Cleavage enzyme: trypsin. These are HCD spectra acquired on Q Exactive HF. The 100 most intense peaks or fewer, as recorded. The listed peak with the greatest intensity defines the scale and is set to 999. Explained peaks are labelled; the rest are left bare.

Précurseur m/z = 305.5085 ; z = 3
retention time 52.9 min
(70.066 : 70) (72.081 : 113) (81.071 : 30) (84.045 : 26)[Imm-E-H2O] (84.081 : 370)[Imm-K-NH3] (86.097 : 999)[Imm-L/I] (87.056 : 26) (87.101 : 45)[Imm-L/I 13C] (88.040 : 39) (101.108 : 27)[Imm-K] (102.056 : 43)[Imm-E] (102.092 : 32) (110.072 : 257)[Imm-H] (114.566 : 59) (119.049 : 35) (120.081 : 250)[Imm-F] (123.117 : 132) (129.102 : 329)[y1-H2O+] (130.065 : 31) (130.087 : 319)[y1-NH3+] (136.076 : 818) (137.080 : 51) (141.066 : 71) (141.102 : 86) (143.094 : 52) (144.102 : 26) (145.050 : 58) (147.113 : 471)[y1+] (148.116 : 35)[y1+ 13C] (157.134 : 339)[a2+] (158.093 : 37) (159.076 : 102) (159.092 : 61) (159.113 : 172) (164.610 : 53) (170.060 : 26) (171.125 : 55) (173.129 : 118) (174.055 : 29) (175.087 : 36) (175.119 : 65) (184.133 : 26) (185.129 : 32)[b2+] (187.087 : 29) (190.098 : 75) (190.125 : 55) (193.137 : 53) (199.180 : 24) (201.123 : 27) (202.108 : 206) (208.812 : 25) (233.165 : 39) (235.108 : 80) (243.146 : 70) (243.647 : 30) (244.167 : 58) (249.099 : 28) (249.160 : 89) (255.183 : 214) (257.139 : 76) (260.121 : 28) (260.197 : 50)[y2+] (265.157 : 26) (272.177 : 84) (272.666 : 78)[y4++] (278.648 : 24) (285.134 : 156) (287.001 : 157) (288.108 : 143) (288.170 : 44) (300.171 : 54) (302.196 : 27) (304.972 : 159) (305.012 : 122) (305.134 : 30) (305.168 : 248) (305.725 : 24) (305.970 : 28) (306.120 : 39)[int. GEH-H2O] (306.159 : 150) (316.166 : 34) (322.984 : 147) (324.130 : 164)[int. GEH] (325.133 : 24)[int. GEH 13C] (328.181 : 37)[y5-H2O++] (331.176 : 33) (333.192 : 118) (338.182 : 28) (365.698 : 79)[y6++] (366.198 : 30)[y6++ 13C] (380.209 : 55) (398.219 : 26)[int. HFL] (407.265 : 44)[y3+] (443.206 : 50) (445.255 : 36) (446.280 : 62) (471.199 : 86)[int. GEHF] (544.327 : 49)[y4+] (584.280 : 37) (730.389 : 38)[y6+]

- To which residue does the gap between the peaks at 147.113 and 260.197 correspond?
  That is a gap of 113.084, so it matches leucine or isoleucine (L/I) (residue mass 113.084).

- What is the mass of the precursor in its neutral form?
  913.504 Da [(m/z − 1.00728) × 3].

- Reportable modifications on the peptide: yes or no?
  None to report.

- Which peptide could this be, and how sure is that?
  ALGEHFLK, 99%

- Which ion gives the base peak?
  The annotation at m/z 86.097 is Imm-L/I, which stands for the immonium ion of leucine or isoleucine.

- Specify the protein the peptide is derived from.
  KRR1 small subunit processome component (krr-1, O16311, Caenorhabditis elegans), residues 87 to 94.

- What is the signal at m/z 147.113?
  The identity of the m/z 147.113 peak is y1+: the last residue (K), charge 1+.